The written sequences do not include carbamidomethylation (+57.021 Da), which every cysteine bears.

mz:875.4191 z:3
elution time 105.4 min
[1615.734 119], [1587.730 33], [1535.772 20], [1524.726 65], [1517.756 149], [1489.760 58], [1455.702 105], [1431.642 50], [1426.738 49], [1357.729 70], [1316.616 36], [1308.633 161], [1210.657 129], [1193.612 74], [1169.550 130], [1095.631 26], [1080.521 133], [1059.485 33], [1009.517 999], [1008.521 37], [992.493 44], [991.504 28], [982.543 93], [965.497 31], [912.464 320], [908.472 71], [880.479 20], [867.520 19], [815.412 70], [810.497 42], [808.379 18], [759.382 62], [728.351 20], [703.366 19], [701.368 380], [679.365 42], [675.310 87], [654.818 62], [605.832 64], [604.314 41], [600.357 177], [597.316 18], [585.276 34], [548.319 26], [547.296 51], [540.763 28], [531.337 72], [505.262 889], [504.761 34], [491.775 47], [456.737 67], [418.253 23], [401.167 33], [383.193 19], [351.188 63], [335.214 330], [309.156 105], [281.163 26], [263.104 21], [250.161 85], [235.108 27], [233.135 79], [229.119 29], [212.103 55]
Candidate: SR[Label:13C(6)]PALS[Phospho]PLGDIDFCPPNPGPDGPR[Label:13C(6)] (prob. 99%)
Mods: a heavy SILAC label on R2, phosphorylation on S6 and a heavy SILAC label on R24
Explained intensity: 93%
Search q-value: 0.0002
Protein match: Proline-rich protein 12 (PRR12, Q9ULL5)
Residues: 1130-1153
Species: Homo sapiens
Order not shown by the fragments: S1-R2, P3-A4, S6-L8, P20-D21, G22-R24
Ion assignments:
[1615.734 119] b14, [1587.730 33] a14, [1535.772 20] unassigned, [1524.726 65] unassigned, [1517.756 149] b14-H3PO4, [1489.760 58] unassigned, [1455.702 105] b13, [1431.642 50] y13, [1426.738 49] unassigned, [1357.729 70] b13-H3PO4, [1316.616 36] y12, [1308.633 161] b12, [1210.657 129] b12-H3PO4, [1193.612 74] b11, [1169.550 130] y11, [1095.631 26] b11-H3PO4, [1080.521 133] b10, [1059.485 33] unassigned, [1009.517 999] y10, [1008.521 37] unassigned, [992.493 44] y10-NH3, [991.504 28] y10-H2O, [982.543 93] b10-H3PO4, [965.497 31] b9, [912.464 320] y9, [908.472 71] b8, [880.479 20] a8, [867.520 19] b9-H3PO4, [815.412 70] y8, [810.497 42] b8-H3PO4, [808.379 18] unassigned, [759.382 62] b14-H3PO4++, [728.351 20] b13++, [703.366 19] unassigned, [701.368 380] y7, [679.365 42] b13-H3PO4++, [675.310 87] unassigned, [654.818 62] b12++, [605.832 64] b12-H3PO4++, [604.314 41] y6, [600.357 177] b6-H3PO4, [597.316 18] unassigned, [585.276 34] y11++, [548.319 26] b11-H3PO4++, [547.296 51] y5, [540.763 28] b10++, [531.337 72] b5, [505.262 889] y10++, [504.761 34] unassigned, [491.775 47] b10-H3PO4++, [456.737 67] y9++, [418.253 23] b4, [401.167 33] internal-GDID, [383.193 19] internal-PLGD, [351.188 63] y7++, [335.214 330] y3, [309.156 105] internal-PPN, [281.163 26] unassigned, [263.104 21] internal-DF, [250.161 85] b2, [235.108 27] internal-DF-CO, [233.135 79] b2-NH3, [229.119 29] internal-DI, [212.103 55] internal-PN

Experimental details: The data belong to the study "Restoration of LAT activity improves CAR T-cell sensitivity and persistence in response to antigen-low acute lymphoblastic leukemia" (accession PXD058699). Sample source (organism): Homo sapiens. Experimental condition: strain: Jurkat (CD22BBz CAR clone) co-incubated with NALM6; material: cells; time: 15 min co-incubation; extract: phosphopeptides (TiO2 and Fe-NTA enrichment); fraction: high pH fraction 11. Protease: trypsin. The spectra come from Q Exactive HF-X, and fragmentation was by HCD.